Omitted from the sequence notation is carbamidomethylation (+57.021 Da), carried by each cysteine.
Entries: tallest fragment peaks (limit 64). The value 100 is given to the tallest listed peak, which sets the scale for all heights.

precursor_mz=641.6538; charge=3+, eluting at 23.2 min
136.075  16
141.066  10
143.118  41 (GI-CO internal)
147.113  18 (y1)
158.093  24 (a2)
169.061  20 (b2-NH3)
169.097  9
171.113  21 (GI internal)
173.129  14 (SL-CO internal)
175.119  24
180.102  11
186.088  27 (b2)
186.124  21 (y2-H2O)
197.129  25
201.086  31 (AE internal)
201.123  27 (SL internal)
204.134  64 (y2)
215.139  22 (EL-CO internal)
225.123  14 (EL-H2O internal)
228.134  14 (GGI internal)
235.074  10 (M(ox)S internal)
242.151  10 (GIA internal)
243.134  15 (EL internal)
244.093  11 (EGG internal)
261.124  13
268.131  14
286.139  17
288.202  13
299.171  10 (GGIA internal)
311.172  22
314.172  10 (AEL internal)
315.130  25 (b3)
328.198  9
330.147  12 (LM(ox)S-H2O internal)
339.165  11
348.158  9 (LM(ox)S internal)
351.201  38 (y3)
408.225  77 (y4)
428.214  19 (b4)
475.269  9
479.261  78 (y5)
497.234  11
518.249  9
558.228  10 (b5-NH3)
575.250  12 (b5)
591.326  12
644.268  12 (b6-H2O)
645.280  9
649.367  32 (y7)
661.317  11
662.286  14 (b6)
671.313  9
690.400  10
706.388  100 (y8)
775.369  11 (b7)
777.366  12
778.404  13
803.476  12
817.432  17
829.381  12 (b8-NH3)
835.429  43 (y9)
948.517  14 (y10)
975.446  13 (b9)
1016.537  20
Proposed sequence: NAELM(ox)SLAEIEGGIAGFGK
How sure: 99%
Formula: C83H135N21O29S
Calculated mass: 1921.9455 Da
Precursor mass error: -3.1 ppm
Explained intensity: 73%
Backbone bonds with an ion: 15 of 18
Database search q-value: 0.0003
Neutral mass: 1921.940 Da

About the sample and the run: enzyme=trypsin. MS2 spectra: HCD, acquired on Q Exactive.